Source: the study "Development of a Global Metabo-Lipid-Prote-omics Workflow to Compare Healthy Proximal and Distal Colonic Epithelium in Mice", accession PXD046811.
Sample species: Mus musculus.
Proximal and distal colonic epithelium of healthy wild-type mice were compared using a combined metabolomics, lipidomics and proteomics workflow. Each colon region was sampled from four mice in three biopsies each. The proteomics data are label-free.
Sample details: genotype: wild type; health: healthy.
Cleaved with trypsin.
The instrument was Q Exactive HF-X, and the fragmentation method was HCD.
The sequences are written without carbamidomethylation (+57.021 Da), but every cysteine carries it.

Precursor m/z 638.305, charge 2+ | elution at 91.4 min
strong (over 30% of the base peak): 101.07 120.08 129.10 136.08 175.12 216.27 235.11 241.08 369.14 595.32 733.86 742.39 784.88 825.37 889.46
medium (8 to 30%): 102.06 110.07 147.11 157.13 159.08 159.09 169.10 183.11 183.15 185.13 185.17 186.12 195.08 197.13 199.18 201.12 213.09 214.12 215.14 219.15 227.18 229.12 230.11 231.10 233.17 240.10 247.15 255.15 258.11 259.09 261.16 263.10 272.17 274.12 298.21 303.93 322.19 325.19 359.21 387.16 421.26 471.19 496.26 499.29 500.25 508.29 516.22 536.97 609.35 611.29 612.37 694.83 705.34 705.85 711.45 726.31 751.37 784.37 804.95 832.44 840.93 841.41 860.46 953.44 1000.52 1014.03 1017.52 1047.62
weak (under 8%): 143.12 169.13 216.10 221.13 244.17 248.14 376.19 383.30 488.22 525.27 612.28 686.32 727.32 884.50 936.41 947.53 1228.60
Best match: EEQFFSSVFR
Estimated probability: 99%
Alternatives: nothing close
Molecular formula: C59H82N14O18; Theoretical neutral mass: 1274.5932 Da; Explained intensity: 37%; Bond coverage: 8 of 9; From protein: tRNA wybutosine-synthesizing protein 5 (Tyw5, A2RSX7); Location: 140-149; Organism: Mus musculus; Neutral mass: 1274.595 Da
Ions assigned: 175.12 = y1, 322.19 = y2, 421.26 = y3, 508.29 = y4, 595.32 = y5, 742.39 = y6, 889.46 = y7, 1017.52 = y8, 259.09 = b2, 387.16 = b3, 500.25 = y8-H2O(2+), 241.08 = b2-H2O, 369.14 = b3-H2O, 516.22 = b4-H2O, 936.41 = b8-H2O, 102.06 = a1, 231.10 = a2, 101.07 = imm. Q, 120.08 = imm. F
Looks chimeric with: LALIICNTEFQHLSPR (3+), giving 185.13 = b2, 272.17 = y2, 298.21 = b3, 359.21 = y3, 609.35 = y5, 1228.60 = y10